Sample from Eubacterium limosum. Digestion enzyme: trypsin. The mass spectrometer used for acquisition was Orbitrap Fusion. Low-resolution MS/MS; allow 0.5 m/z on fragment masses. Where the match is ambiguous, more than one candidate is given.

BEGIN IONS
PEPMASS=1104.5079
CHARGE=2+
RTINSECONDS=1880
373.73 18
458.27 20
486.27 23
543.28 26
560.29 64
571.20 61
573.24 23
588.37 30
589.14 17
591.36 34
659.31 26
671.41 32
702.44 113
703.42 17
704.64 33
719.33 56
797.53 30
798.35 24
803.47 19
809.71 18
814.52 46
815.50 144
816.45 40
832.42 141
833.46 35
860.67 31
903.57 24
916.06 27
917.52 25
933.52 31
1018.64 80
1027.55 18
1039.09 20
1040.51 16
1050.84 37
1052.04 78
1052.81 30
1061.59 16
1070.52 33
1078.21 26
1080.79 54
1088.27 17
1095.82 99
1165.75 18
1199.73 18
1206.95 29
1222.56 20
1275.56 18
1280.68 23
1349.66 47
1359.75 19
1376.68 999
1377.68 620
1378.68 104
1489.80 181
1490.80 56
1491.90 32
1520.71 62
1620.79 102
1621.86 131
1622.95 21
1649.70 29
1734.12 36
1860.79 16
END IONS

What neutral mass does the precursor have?
The calculation (m/z − 1.00728) × 2 returns 2207.001 Da.

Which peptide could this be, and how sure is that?
QSQMIMIPGGFSAGDQPDGSGK
Assignment confidence: 99%

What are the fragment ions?
1376.68 -> y15+ | 1377.68 -> y15+ M+1 | 1489.80 -> y16+ | 815.50 -> b7-NH3+ | 832.42 -> b7+ | 702.44 -> b6-NH3+ | 1620.79 -> y17+ | 1095.82 -> precursor-H2O++ | 1018.64 -> y11+ | 1520.71 -> b15+ | 571.20 -> b5-NH3+ | 1490.80 -> y16+ M+1 | 719.33 -> b6+ | 814.52 -> b7-H2O+ | 816.45 -> b7-NH3+ M+1 | 833.46 -> b7+ M+1 | 671.41 -> y7-NH3+ | 588.37 -> b5+ | 543.28 -> y6-NH3+ | 458.27 -> b4-NH3+ | 803.47 -> y8+ | 703.42 -> b6-NH3+ M+1 | 1860.79 -> b18+

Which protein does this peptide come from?
Phosphoribosylformylglycinamidine synthase (B2M23_13550, A0AAC9QVH2), residues 1027 to 1048; number of other genes with the same peptide: 2.

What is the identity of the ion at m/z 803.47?
The ion y8+ accounts for m/z 803.47: the last 8 residues (DQPDGSGK), charge 1+.

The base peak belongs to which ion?
The signal at m/z 1376.68 is annotated y15+: the last 15 residues (PGGFSAGDQPDGSGK), charge 1+.

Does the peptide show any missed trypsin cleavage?
None were missed.